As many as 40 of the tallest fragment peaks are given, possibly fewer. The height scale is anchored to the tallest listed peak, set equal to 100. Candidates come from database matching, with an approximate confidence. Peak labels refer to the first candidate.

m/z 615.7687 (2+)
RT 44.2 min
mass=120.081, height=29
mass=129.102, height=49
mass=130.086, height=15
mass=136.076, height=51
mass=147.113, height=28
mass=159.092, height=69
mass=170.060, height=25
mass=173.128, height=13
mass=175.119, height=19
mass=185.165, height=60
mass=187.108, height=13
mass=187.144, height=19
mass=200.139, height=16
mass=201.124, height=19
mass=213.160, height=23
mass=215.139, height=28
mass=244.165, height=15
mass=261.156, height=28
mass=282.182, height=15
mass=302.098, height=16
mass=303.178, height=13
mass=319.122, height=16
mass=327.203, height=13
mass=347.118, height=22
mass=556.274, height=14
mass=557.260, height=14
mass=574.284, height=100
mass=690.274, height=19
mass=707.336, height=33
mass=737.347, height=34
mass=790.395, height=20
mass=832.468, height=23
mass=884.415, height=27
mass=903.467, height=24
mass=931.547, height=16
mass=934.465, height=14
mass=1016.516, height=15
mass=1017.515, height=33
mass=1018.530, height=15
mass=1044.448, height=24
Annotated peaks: 120.081 is immonium F; 129.102 is y1-H2O; 130.086 is y1-NH3; 136.076 is immonium Y; 147.113 is y1; 159.092 is immonium W; 261.156 is y2; 319.122 is a2; 347.118 is b2; 556.274 is y5-H2O; 557.260 is y5-NH3; 574.284 is y5; 737.347 is y6; 884.415 is y7; 1044.448 is y8
Best match: WC[Carbamidomethyl]FYPTDNK
Probability: 0.99
Modified residues: carbamidomethylation on C2; Molecular formula: C57H75N13O16S; Monoisotopic mass: 1229.5175 Da; Cleavages seen: 6 of 8; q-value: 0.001

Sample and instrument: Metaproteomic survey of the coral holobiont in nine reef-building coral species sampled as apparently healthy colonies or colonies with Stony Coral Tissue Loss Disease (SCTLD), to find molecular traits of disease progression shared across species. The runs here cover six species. Experimental condition: organism: Colpophyllia natans; material: coral nubbin (tissue with skeleton). Peptides were generated by digestion with trypsin. What were the spectra measured on? Orbitrap Fusion Lumos.